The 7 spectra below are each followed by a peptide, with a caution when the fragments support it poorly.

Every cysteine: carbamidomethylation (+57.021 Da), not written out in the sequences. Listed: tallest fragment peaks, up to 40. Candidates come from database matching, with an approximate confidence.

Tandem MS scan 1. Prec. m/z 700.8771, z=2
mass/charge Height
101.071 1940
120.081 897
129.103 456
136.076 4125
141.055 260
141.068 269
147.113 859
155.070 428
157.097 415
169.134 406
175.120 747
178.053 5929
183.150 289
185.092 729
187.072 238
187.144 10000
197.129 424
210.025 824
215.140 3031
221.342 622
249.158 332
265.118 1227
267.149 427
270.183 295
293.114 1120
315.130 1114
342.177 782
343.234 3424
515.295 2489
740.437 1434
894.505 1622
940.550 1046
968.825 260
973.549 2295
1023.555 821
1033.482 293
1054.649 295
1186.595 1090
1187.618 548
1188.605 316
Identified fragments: 147.113 = y1 +K; 343.234 = y3 +PV; 894.505 = y8; 1023.555 = y9 +E; 1186.595 = y10 +Y; 215.140 = b2 +TI; 129.103 = y1-H2O; 197.129 = b2-H2O; 187.144 = a2; 187.072 = EG internal; 265.118 = YE-CO internal; 293.114 = YE internal; 120.081 = imm(F); 136.076 = imm(Y)
Leading candidate: TIYEGFFSLPVK, probability 80%

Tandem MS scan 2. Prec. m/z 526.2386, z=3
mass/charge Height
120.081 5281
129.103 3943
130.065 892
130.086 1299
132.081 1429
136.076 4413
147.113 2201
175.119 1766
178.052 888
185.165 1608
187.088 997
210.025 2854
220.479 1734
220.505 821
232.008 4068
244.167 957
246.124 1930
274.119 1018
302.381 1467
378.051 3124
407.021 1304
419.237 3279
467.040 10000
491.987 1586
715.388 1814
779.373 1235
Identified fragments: no assignments
Leading candidate: no peptide assigned

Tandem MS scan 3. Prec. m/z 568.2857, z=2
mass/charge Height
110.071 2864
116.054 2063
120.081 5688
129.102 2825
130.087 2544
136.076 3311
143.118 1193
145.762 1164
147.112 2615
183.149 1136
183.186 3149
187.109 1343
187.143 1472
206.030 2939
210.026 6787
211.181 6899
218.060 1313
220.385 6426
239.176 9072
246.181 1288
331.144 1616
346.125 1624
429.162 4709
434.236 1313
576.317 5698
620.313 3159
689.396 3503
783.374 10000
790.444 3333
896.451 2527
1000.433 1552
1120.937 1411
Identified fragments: no assignments
Leading candidate: unidentified

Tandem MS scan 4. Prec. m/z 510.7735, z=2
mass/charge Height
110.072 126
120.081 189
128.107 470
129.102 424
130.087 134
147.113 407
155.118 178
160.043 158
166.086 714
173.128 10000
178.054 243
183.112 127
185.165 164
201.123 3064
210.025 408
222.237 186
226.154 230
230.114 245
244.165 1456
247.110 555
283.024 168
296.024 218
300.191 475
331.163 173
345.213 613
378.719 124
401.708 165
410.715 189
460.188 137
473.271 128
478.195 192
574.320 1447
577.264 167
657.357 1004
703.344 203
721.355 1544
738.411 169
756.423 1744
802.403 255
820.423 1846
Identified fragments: no assignments
Leading candidate: no reliable match

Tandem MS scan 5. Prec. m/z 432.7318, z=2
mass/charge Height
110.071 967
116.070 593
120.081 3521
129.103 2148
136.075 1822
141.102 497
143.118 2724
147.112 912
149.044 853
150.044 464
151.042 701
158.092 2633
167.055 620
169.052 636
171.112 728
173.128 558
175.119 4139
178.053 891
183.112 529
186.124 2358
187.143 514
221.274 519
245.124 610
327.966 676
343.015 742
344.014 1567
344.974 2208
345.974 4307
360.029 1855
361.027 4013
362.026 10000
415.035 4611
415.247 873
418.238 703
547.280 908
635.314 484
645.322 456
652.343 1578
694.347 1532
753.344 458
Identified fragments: 175.119 = y1 +R; 418.238 = y3 +KD; 547.280 = y4 +E; 694.347 = y5 +F; 171.112 = b2 +GI; 158.092 = y1-NH3; 143.118 = a2; 120.081 = imm(F)
Leading candidate: GIFEKDR, probability 70%

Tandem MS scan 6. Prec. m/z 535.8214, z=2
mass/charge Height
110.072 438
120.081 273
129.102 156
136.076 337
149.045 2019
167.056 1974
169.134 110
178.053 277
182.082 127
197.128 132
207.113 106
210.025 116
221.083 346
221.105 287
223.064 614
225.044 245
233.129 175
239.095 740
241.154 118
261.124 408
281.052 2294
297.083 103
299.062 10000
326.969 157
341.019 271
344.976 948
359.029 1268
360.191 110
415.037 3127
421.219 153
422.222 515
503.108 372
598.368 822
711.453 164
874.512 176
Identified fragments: 598.368 = y5; 711.453 = y6 +I; 874.512 = y7 +Y; 197.128 = b2 +VP; 360.191 = b3 +Y; 169.134 = a2; 136.076 = imm(Y)
Leading candidate: VPYIPQVVR, probability 55%

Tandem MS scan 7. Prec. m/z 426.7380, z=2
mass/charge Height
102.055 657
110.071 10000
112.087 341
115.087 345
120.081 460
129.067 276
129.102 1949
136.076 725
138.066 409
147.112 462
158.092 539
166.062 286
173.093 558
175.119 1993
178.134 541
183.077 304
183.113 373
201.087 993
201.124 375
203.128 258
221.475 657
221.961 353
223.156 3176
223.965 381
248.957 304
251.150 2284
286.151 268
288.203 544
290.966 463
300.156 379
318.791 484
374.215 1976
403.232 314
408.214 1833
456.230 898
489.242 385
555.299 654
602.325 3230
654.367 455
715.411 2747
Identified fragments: 175.119 = y1 +R; 374.215 = y3 +AQ; 489.242 = y4 +D; 602.325 = y5 +I; 715.411 = y6 +L; 251.150 = b2 +HL; 158.092 = y1-NH3; 286.151 = y2-NH3; 223.156 = a2; 300.156 = IDA internal; 110.071 = imm(H); 112.087 = imm(R-NH3)
Leading candidate: HLIDAQR, probability 85%

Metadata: Proteolytic enzyme: trypsin. Instrument used: Orbitrap Fusion. Fragment m/z values are singly charged equivalents where a charge could be assigned, and as recorded otherwise.